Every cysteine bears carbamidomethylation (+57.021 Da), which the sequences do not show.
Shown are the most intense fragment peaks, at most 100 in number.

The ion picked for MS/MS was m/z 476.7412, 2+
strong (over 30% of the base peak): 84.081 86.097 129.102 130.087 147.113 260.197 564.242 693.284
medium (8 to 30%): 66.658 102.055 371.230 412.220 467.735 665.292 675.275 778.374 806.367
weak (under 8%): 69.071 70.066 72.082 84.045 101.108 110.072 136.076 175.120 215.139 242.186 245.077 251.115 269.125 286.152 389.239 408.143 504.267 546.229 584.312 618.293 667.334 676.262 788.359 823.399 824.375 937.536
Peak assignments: 147.113 is y1 +K | 260.197 is y2 +I | 389.239 is y3 +E | 504.267 is y4 +D | 667.334 is y5 +Y | 412.220 is y6 2+ +R | 286.152 is b2 +ER | 564.242 is b4 +YD | 693.284 is b5 +E | 806.367 is b6 +I | 129.102 is y1-H2O | 130.087 is y1-NH3 | 242.186 is y2-H2O | 371.230 is y3-H2O | 269.125 is b2-NH3 | 546.229 is b4-H2O | 675.275 is b5-H2O | 676.262 is b5-NH3 | 788.359 is b6-H2O | 102.055 is a1 | 665.292 is a5 | 778.374 is a6 | 467.735 is prec-H2O 2+ | 245.077 is int. DE | 408.143 is int. YDE | 84.045 is imm(E-H2O) | 84.081 is imm(K-NH3) | 86.097 is imm(L/I) | 101.108 is imm(K) | 136.076 is imm(Y)
Peptide: ERYDEIK
Reliability: almost certain
PTMs: none
Monoisotopic mass: 951.4662 Da
Explained intensity: 94%
Backbone bonds with an ion: 6 of 6
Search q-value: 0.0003
Observed mass: 951.468 Da
Residues the ladder does not order: none

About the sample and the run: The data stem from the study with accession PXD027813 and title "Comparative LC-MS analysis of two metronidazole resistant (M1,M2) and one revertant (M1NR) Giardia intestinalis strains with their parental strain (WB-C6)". The sample was prepared from Giardia lamblia ATCC 50803. Sample conditions: material: trophozoite cells; medium: TYI-S-33; strain: WB-C6; genotype: parental, metronidazole sensitive. Cleavage enzyme: trypsin. Recorded with HCD fragmentation (instrument: Q Exactive Plus).